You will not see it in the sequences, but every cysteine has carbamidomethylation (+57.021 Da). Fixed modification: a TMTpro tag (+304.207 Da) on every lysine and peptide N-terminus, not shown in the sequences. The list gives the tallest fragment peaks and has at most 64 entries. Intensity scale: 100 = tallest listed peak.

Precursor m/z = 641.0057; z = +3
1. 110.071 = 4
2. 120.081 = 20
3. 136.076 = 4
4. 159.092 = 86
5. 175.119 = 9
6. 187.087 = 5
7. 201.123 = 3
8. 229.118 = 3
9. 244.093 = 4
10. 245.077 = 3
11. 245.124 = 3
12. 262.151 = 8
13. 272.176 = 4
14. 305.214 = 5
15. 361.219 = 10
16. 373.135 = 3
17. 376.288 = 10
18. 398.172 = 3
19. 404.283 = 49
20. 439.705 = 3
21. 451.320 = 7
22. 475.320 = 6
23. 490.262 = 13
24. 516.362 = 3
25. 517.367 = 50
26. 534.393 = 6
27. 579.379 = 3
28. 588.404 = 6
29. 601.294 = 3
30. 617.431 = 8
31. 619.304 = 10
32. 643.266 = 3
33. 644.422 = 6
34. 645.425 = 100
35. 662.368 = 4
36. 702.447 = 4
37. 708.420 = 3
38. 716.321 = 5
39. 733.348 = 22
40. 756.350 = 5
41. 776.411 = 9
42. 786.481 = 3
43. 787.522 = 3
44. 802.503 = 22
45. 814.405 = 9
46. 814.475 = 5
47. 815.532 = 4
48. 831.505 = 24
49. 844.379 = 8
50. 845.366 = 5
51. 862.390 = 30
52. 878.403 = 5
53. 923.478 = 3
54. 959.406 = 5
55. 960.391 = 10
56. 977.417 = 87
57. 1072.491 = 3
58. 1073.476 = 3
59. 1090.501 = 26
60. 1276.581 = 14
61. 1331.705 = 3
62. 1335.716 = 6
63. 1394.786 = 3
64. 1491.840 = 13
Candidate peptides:
  VIQWLDENEEVSR | 99%
Modified residues: only the fixed ones
Calculated mass: 1919.9913 Da
Precursor mass error: +2.0 ppm
Species: Rattus norvegicus
Order not fixed by the main ion series: none
Fragment annotation: 159.092 -> imm W | 175.119 -> y1 | 201.123 -> LD-CO internal | 229.118 -> LD internal | 244.093 -> EN internal | 245.077 -> DE internal | 245.124 -> y2-NH3 | 262.151 -> y2 | 305.214 -> tag ion | 361.219 -> y3 | 373.135 -> ENE internal | 376.288 -> a1 | 404.283 -> b1 | 490.262 -> y4 | 517.367 -> b2 | 601.294 -> y5-H2O | 617.431 -> a3 | 619.304 -> y5 | 645.425 -> b3 | 716.321 -> y6-NH3 | 733.348 -> y6 | 814.475 -> b4-NH3 | 831.505 -> b4 | 844.379 -> y7-H2O | 845.366 -> y7-NH3 | 862.390 -> y7 | 959.406 -> y8-H2O | 960.391 -> y8-NH3 | 977.417 -> y8 | 1072.491 -> y9-H2O | 1073.476 -> y9-NH3 | 1090.501 -> y9 | 1276.581 -> y10

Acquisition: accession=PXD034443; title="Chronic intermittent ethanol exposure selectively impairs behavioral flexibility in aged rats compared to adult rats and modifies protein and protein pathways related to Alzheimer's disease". Sample source (organism): Rattus norvegicus. Experimental condition: material: hippocampus; time: young adult (8 weeks old at start); tmt mix: ethanol gavage and water gavage rats; fraction: 21. Protease: trypsin. Acquisition instrument: Q Exactive HF.